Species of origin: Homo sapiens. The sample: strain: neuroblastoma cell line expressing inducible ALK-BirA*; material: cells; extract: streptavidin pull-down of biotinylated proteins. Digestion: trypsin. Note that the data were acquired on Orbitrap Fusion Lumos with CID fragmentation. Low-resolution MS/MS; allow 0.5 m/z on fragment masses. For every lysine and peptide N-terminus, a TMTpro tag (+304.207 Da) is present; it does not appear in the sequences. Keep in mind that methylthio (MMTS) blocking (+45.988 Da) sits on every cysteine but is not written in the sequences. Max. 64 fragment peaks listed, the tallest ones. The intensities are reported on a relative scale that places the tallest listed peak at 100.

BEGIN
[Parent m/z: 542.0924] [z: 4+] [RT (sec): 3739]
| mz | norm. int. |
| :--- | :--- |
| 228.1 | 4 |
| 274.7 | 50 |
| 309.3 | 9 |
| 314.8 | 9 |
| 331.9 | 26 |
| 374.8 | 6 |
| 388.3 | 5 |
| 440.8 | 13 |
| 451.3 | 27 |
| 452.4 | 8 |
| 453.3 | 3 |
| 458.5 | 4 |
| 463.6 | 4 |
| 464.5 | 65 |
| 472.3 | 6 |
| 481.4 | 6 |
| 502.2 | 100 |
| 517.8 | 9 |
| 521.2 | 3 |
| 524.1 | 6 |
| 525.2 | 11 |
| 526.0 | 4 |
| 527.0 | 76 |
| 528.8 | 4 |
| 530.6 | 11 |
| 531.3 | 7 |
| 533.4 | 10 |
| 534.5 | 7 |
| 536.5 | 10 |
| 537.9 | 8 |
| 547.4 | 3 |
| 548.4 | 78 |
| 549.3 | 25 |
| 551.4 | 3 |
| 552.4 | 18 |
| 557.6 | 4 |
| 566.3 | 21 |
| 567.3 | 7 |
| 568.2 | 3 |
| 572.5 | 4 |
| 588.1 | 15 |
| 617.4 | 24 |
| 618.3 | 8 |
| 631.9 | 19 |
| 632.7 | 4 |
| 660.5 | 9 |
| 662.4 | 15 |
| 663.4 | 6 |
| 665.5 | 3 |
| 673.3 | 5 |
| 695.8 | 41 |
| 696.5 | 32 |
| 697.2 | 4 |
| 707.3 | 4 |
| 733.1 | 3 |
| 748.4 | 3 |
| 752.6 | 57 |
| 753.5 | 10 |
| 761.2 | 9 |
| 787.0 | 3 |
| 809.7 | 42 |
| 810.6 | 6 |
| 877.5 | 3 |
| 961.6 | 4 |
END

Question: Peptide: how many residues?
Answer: The peptide has 12 residues.

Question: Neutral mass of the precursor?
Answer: Using (m/z − 1.00728) × 4, the mass is 2164.340 Da.

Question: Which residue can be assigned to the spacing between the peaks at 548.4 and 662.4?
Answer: The gap equals 114.0 and corresponds to asparagine (N), which has a residue mass of 114.0.

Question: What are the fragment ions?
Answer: 274.7 (y2^2+), 331.9 (y3^2+), 451.3 (y1), 527.0 (b4^2+), 533.4 (b2), 548.4 (y2), 549.3 (y2 iso1), 557.6 (y8^2+), 631.9 (b6^2+), 660.5 (b7^2+), 662.4 (y3), 663.4 (y3 iso1), 695.8 (b8^2+), 752.6 (b9^2+), 809.7 (b10^2+)

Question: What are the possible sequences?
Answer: DLSKPIGALNPK
ID confidence: very high, 99%